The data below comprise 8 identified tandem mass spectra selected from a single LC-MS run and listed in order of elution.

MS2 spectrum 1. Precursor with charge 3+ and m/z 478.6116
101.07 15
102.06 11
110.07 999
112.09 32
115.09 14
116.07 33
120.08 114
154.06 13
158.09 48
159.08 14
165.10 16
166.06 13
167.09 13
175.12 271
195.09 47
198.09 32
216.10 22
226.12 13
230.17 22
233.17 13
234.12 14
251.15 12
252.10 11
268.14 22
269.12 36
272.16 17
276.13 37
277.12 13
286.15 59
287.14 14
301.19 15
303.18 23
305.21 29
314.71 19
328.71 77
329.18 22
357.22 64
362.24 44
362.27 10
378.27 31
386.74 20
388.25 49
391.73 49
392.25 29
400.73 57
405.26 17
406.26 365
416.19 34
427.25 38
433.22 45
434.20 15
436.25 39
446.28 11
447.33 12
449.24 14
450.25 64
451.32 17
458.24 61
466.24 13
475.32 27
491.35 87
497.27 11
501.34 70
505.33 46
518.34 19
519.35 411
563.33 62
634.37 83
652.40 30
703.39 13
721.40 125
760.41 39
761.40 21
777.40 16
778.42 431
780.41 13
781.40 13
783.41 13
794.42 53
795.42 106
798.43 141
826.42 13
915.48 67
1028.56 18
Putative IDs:
- [+304.2071]-TLHGSALFQR (high)
Formula: C58[13C]7H105N17[15N]2O17
Calculated mass: 1432.8111 Da
Protein match: Polyribonucleotide nucleotidyltransferase 1, mitochondrial (PNPT1, Q8TCS8)
Location: 379-388
Organism: Homo sapiens
Stretches of unproven order: none
Peaks accounted for:
101.07,Imm-Q
110.07,Imm-H
112.09,Imm-R-NH3
120.08,Imm-F
158.09,y1-NH3
159.08,internal SA
167.09,internal HG-CO
175.12,y1
195.09,internal HG
198.09,internal GSA-H2O
216.10,internal GSA
251.15,internal LH
272.16,internal SAL
276.13,internal FQ
286.15,y2-NH3
303.18,y2
305.21,intact tag
328.71,b3^2+
329.18,internal GSAL
357.22,b4^2+
378.27,a1
391.73,b5-H2O^2+
400.73,b5^2+
406.26,b1
427.25,b6-H2O^2+
433.22,y3-NH3
436.25,b6^2+
449.24,y8-H2O^2+
450.25,y3
458.24,y8^2+
491.35,a2
501.34,b2-H2O
519.35,b2
563.33,y4
634.37,y5
703.39,y6-H2O
721.40,y6
760.41,y7-H2O
761.40,y7-NH3
778.42,y7
915.48,y8
1028.56,y9

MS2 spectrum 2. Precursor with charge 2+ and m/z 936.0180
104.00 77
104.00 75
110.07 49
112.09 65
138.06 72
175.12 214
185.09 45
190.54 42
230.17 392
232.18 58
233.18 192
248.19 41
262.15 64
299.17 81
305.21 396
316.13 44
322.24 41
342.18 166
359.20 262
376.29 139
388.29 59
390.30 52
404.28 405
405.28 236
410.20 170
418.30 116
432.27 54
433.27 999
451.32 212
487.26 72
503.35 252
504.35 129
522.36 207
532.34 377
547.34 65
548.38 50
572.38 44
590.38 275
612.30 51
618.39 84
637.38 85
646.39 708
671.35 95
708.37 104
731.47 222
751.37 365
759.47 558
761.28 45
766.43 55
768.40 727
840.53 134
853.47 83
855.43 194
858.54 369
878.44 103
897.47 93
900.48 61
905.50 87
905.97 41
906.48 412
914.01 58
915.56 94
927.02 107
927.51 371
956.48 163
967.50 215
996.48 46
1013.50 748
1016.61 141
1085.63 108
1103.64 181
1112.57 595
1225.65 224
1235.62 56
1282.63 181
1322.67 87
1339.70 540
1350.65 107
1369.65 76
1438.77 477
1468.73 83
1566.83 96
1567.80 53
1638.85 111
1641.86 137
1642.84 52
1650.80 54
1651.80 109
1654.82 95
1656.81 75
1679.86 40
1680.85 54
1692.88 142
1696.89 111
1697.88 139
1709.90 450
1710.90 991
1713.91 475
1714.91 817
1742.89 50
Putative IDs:
- [+304.2071]-QVNIVGTSPPSQPSR (high)
Formula: C74[13C]7H136N22[15N]2O26
Calculated mass: 1870.0233 Da
Protein match: Protein sidekick-2 (SDK2, Q58EX2)
Location: 1073-1087
Organism: Homo sapiens
Stretches of unproven order: P10-S11
Peaks accounted for:
112.09,Imm-R-NH3
175.12,y1
185.09,internal SP
262.15,y2
305.21,intact tag
342.18,y3-NH3
359.20,y3
405.28,a1
410.20,internal PPSQ
433.27,b1
487.26,y4
504.35,a2
532.34,b2
618.39,a3
646.39,b3
671.35,y6
731.47,a4
751.37,y7-NH3
759.47,b4
768.40,y7
840.53,b5-H2O
855.43,y8
858.54,b5
915.56,b6
927.02,precursor-H2O^2+
927.51,precursor-NH3^2+
956.48,y9
996.48,y10-NH3
1013.50,y10
1016.61,b7
1085.63,b8-H2O
1103.64,b8
1112.57,y11
1225.65,y12
1322.67,y13-NH3
1339.70,y13
1438.77,y14

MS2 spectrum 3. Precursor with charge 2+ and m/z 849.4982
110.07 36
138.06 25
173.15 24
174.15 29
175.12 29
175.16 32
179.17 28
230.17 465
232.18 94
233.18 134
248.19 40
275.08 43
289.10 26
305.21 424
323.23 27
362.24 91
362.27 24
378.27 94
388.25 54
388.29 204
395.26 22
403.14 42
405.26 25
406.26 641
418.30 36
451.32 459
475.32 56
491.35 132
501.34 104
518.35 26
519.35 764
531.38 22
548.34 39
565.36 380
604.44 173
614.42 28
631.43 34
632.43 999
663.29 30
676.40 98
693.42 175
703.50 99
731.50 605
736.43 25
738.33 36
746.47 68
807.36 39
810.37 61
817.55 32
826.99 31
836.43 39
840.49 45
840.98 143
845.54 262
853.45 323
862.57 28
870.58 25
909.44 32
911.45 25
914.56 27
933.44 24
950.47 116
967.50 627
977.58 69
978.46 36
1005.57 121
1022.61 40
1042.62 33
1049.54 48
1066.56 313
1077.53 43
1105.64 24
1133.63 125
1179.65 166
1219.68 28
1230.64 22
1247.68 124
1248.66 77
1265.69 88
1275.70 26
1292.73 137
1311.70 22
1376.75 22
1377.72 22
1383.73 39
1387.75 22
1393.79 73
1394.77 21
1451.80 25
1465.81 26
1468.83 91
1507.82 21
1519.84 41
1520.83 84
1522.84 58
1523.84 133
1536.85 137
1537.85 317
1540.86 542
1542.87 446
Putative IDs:
- [+304.2071]-TLLVNC[+57.0215]QNK[+304.2071] (high)
Formula: C61[13C]14H130N16[15N]4O21S
Calculated mass: 1696.9791 Da
Protein match: TBC1 domain family member 15 (TBC1D15, Q8TC07)
Location: 192-200
Organism: Homo sapiens
Stretches of unproven order: none
Peaks accounted for:
275.08,internal NC[+57.0215]
289.10,internal C[+57.0215]Q
305.21,intact tag
378.27,a1
403.14,internal NC[+57.0215]Q
406.26,b1
451.32,y1
491.35,a2
501.34,b2-H2O
519.35,b2
548.34,y2-NH3
565.36,y2
604.44,a3
614.42,b3-H2O
632.43,b3
676.40,y3-NH3
693.42,y3
703.50,a4
731.50,b4
817.55,a5
836.43,y4-NH3
840.49,precursor-H2O^2+
840.98,precursor-NH3^2+
845.54,b5
853.45,y4
950.47,y5-NH3
967.50,y5
977.58,a6
1005.57,b6
1049.54,y6-NH3
1066.56,y6
1105.64,a7
1133.63,b7
1179.65,y7
1219.68,a8
1230.64,b8-NH3
1247.68,b8
1275.70,y8-NH3
1292.73,y8

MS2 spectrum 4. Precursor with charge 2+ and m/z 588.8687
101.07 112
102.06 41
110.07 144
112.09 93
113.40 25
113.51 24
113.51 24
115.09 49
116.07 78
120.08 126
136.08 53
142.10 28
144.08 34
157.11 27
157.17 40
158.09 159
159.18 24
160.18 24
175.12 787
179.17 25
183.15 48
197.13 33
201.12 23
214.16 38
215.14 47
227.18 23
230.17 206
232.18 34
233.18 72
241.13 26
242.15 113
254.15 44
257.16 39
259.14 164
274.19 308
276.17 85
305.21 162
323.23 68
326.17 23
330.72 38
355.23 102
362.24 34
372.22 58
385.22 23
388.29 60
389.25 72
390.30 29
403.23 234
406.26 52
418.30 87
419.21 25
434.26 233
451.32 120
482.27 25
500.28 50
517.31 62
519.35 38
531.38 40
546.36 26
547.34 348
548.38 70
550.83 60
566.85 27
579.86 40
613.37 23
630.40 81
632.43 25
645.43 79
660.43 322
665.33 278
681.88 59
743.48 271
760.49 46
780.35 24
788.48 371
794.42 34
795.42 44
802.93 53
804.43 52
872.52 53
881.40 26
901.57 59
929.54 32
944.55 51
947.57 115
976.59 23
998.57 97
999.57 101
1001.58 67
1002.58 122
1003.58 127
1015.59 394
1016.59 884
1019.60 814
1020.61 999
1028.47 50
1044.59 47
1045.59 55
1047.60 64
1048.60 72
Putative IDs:
- [+304.2071]-EILQITR (high)
Formula: C46[13C]7H94N12[15N]2O15
Calculated mass: 1175.7199 Da
Protein match: FGFR1 oncogene partner 2 (FGFR1OP2, Q9NVK5)
Location: 216-222
Organism: Homo sapiens
Stretches of unproven order: none
Peaks accounted for:
101.07,Imm-Q
102.06,Imm-E
112.09,Imm-R-NH3
157.11,y1-H2O
158.09,y1-NH3
175.12,y1
259.14,y2-NH3
276.17,y2
305.21,intact tag
355.23,internal ILQ
372.22,y3-NH3
389.25,y3
406.26,a1
434.26,b1
500.28,y4-NH3
517.31,y4
519.35,a2
547.34,b2
579.86,precursor-H2O^2+
613.37,y5-NH3
630.40,y5
632.43,a3
660.43,b3
743.48,y6
760.49,a4
788.48,b4
901.57,b5

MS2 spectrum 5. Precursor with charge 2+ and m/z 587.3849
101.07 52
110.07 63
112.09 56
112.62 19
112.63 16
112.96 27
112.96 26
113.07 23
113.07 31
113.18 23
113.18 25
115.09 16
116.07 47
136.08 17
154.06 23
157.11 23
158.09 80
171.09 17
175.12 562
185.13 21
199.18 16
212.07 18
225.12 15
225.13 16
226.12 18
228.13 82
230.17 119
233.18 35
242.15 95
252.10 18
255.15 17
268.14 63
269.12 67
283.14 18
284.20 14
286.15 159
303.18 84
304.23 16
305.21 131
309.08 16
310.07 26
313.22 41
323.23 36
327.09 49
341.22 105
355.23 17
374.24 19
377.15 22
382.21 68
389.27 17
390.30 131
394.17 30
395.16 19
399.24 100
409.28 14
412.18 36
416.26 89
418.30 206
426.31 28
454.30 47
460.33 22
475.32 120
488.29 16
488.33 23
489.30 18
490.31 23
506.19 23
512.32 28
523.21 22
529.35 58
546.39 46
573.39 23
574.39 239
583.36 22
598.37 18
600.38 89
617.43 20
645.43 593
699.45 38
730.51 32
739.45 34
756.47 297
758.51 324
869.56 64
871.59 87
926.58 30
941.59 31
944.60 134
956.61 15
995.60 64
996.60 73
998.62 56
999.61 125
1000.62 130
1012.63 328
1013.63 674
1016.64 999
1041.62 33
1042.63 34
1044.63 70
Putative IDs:
- [+304.2071]-IGVAILQR (high)
Formula: C47[13C]7H97N13[15N]2O13
Calculated mass: 1172.7566 Da
Protein match: U3 small nucleolar RNA-associated protein 25 homolog (UTP25, Q68CQ4)
Location: 427-434
Organism: Homo sapiens
Stretches of unproven order: none
Peaks accounted for:
101.07,Imm-Q
112.09,Imm-R-NH3
157.11,y1-H2O
158.09,y1-NH3
175.12,y1
185.13,internal AI
228.13,internal GVA
242.15,internal LQ
284.20,internal VAI
286.15,y2-NH3
303.18,y2
305.21,intact tag
341.22,internal GVAI
355.23,internal ILQ
390.30,a1
399.24,y3-NH3
416.26,y3
418.30,b1
475.32,b2
512.32,y4-NH3
529.35,y4
546.39,a3
574.39,b3
583.36,y5-NH3
600.38,y5
617.43,a4
645.43,b4
699.45,y6
730.51,a5
739.45,y7-NH3
756.47,y7
758.51,b5
871.59,b6

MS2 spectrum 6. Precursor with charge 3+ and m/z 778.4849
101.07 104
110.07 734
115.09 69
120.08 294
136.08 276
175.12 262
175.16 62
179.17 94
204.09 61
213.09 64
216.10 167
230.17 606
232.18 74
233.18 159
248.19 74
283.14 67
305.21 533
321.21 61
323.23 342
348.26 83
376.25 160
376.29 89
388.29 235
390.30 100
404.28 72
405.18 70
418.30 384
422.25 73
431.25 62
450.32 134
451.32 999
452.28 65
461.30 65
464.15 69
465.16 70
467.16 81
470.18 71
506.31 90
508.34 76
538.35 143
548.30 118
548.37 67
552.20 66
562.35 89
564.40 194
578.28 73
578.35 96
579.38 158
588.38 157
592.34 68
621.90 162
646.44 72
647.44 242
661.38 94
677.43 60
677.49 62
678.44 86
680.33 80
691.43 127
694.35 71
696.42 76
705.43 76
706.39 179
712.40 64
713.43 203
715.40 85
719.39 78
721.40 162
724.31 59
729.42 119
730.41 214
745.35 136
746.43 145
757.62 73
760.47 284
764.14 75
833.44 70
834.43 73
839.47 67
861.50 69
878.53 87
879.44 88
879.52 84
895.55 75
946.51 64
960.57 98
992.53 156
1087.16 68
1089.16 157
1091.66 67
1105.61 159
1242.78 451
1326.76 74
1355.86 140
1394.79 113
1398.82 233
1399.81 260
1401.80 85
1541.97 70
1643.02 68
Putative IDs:
- [+304.2071]-ATTITSVLPK[+304.2071]PALVASR (high)
Formula: C93[13C]14H187N23[15N]4O29
Calculated mass: 2332.4339 Da
Protein match: Carbamoyl-phosphate synthase [ammonia], mitochondrial (CPS1, P31327)
Location: 403-419
Organism: Homo sapiens
Stretches of unproven order: P9-K10, P11-S16
Peaks accounted for:
175.12,y1
305.21,intact tag
348.26,a1
376.25,b1
578.35,b3
621.90,y9^2+
678.44,y10^2+
691.43,b4
713.43,y7
861.50,b6-H2O
879.52,b6
960.57,b7-H2O
1091.66,b8
1242.78,y9
1355.86,y10
1541.97,y12
1643.02,y13

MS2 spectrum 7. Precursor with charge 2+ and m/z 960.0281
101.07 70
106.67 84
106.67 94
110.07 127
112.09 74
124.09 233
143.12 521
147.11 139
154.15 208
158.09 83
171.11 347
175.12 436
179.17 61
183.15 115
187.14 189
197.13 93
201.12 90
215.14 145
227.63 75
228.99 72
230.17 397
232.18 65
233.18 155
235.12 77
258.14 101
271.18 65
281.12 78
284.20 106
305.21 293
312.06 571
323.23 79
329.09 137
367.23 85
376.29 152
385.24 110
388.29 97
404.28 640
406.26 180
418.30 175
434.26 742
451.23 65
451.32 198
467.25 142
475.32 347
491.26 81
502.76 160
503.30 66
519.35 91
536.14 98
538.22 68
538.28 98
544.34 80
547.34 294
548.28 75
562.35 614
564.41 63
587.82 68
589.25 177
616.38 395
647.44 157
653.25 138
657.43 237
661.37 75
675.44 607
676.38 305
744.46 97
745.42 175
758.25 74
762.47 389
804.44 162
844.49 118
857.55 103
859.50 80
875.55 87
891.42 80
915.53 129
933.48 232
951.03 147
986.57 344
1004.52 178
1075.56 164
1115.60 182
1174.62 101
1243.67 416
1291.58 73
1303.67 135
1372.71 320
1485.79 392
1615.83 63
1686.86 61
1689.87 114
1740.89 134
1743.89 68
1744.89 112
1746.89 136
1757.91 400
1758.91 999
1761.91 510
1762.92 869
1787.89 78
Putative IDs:
- [+304.2071]-EIEQEAAVELSQLR (high)
Formula: C76[13C]7H140N20[15N]2O29
Calculated mass: 1918.0332 Da
Protein match: Cytochrome b-c1 complex subunit Rieske, mitochondrial (UQCRFS1, P47985)
Location: 183-196
Organism: Homo sapiens
Stretches of unproven order: S11-L13
Peaks accounted for:
101.07,Imm-Q
112.09,Imm-R-NH3
158.09,y1-NH3
175.12,y1
271.18,y2-NH3
305.21,intact tag
406.26,a1
434.26,b1
503.30,y4
519.35,a2
547.34,b2
616.38,y5
676.38,b3
745.42,y6
804.44,b4
844.49,y7
915.53,y8
933.48,b5
951.03,precursor-H2O^2+
986.57,y9
1004.52,b6
1075.56,b7
1115.60,y10
1174.62,b8
1243.67,y11
1303.67,b9
1372.71,y12
1485.79,y13

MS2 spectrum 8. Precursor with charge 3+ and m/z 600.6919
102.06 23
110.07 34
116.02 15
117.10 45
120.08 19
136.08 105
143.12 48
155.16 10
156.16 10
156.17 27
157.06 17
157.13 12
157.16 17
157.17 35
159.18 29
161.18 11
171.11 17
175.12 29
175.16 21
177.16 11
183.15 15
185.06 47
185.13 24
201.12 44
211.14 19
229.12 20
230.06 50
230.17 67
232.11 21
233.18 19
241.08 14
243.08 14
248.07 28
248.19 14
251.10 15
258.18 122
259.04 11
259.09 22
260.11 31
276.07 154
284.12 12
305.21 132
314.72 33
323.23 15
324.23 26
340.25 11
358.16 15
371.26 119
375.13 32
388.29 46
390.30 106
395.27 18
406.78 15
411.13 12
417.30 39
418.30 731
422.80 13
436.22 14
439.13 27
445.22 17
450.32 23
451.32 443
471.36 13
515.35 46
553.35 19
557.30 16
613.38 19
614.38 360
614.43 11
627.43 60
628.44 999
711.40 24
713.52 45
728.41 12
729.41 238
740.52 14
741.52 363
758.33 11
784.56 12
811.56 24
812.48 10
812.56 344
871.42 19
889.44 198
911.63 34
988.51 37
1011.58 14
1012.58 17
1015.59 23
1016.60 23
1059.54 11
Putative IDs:
- [+304.2071]-LPLLAVC[+57.0215]DYK[+304.2071] (high)
Formula: C71[13C]14H140N14[15N]4O21S
Calculated mass: 1799.0512 Da
Protein match: Plectin (PLEC, Q15149)
Location: 944-953
Organism: Homo sapiens
Stretches of unproven order: none
Peaks accounted for:
136.08,Imm-Y
143.12,internal AV-CO
157.13,internal LA-CO
171.11,internal AV
183.15,internal PL-CO
185.13,internal LA
211.14,internal PL
232.11,internal VC[+57.0215]-CO
248.07,internal C[+57.0215]D-CO
260.11,internal VC[+57.0215]
276.07,internal C[+57.0215]D
305.21,intact tag
324.23,internal PLL
375.13,internal VC[+57.0215]D
390.30,a1
395.27,internal PLLA
418.30,b1
436.22,y4-H2O^2+
439.13,internal C[+57.0215]DY
445.22,y4^2+
451.32,y1
515.35,b2
614.38,y2
628.44,b3
711.40,y3-H2O
713.52,a4
729.41,y3
741.52,b4
784.56,a5
812.56,b5
871.42,y4-H2O
889.44,y4
911.63,b6
988.51,y5
1059.54,y6

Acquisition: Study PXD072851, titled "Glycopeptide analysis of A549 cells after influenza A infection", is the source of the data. Recorded for this sample: organism: Homo sapiens; influenza A virus; strain: A549; material: cells; fraction: F13. The proteins underwent trypsin digestion. Fragmentation | HCD.